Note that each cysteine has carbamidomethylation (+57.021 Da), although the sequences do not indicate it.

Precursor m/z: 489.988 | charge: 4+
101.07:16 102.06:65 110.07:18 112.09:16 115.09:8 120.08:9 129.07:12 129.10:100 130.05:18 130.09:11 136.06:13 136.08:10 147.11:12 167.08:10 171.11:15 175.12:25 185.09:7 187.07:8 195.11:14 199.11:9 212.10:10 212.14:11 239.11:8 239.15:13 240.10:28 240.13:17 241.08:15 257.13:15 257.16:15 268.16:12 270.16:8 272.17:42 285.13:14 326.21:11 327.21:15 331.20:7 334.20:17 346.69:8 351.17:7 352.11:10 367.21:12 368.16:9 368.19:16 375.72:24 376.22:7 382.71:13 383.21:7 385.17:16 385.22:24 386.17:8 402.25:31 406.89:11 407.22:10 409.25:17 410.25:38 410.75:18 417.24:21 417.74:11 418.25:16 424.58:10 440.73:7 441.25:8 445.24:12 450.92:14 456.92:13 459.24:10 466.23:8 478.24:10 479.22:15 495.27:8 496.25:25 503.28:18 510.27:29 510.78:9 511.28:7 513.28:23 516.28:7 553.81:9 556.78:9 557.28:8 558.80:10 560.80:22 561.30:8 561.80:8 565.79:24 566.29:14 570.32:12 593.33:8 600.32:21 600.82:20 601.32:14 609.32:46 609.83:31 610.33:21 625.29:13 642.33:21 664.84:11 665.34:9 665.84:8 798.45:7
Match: no reliable match
Neutral mass: 1955.923 Da

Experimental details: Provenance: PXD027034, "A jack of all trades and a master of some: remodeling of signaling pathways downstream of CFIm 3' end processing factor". Source organism: Homo sapiens. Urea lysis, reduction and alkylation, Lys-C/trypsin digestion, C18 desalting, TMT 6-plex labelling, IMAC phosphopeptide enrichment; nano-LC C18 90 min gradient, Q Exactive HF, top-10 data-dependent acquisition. The sample: material: cultured cells (cell line). The measurements were made on Q Exactive HF. The fragment scans are low resolution (about ±0.5 m/z).